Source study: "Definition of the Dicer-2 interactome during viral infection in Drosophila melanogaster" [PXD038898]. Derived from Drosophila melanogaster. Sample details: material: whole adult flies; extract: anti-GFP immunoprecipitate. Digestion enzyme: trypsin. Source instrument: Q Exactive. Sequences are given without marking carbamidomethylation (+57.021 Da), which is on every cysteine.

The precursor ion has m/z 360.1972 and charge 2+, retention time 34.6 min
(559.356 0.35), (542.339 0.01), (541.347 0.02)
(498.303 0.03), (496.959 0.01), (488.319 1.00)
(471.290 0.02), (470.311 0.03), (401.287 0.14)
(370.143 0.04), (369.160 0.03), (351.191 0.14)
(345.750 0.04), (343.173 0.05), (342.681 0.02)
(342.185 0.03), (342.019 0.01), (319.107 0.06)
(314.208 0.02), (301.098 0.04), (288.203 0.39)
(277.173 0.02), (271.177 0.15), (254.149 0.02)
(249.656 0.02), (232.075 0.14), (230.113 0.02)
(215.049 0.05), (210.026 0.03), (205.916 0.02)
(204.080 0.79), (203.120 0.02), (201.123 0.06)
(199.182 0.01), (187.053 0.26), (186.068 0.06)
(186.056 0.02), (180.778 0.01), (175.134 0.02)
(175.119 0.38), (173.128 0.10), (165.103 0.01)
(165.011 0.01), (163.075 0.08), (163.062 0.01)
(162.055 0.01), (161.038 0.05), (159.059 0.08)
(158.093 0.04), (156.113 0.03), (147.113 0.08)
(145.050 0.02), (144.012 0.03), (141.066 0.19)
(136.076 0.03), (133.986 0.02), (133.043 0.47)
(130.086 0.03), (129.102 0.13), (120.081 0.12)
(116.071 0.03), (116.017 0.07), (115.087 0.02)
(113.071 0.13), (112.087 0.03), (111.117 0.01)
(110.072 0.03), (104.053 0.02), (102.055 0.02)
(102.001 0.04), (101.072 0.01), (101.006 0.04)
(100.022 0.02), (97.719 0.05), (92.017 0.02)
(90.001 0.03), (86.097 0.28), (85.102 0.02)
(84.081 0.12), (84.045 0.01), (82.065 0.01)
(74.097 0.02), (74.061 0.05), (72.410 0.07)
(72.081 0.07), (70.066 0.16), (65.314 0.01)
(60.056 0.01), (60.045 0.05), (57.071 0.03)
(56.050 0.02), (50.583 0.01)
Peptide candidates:
* CAKGGVK: 60%
Peaks accounted for: {"imm(V)": 72.081, "imm(K-NH3)": 84.081, "y_1-H2O+": 129.102, "y_1-NH3+": 130.086, "a_1+": 133.043, "y_1+": 147.113, "a_2+": 204.080, "b_2+": 232.075, "precursor-H2O++": 351.191, "y_5-NH3+": 471.290, "y_5+": 488.319, "y_6-NH3+": 542.339, "y_6+": 559.356}